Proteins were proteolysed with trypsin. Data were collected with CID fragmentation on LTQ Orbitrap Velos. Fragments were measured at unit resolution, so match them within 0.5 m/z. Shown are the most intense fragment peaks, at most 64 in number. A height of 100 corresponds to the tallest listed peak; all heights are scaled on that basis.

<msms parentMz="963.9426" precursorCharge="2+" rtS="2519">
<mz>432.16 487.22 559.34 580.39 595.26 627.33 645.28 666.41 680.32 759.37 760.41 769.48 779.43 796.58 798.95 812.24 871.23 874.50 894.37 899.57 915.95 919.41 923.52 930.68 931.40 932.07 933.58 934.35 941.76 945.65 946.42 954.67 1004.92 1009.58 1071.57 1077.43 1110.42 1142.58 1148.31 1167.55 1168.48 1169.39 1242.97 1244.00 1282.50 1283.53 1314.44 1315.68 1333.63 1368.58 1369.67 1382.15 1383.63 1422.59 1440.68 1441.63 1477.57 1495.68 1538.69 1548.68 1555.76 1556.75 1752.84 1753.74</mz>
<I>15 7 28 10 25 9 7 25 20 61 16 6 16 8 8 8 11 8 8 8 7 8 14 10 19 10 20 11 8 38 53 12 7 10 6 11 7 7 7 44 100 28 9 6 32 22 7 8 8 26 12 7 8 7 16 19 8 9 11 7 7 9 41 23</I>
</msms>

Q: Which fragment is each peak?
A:
| m/z | ion |
|---|---|
| 559.34 | y5 |
| 759.37 | y7 +AE |
| 874.50 | y8 +D |
| 580.39 | y10 2+ +RE |
| 645.28 | y11 2+ +E |
| 680.32 | y12 2+ +A |
| 1168.48 | b10 |
| 1368.58 | b12 +AE |
| 1538.69 | b14 +GL |
| 1752.84 | b16 +VD |
| 1142.58 | y10-NH3 |
| 899.57 | y16-H2O 2+ |
| 760.41 | y7 M+1 |
| 1169.39 | b10 M+1 |
| 1369.67 | b12 M+1 |
| 1753.74 | b16 M+1 |

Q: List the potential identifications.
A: (-17.03)-QQQAEAEREDAEGLVDR
Conf.: high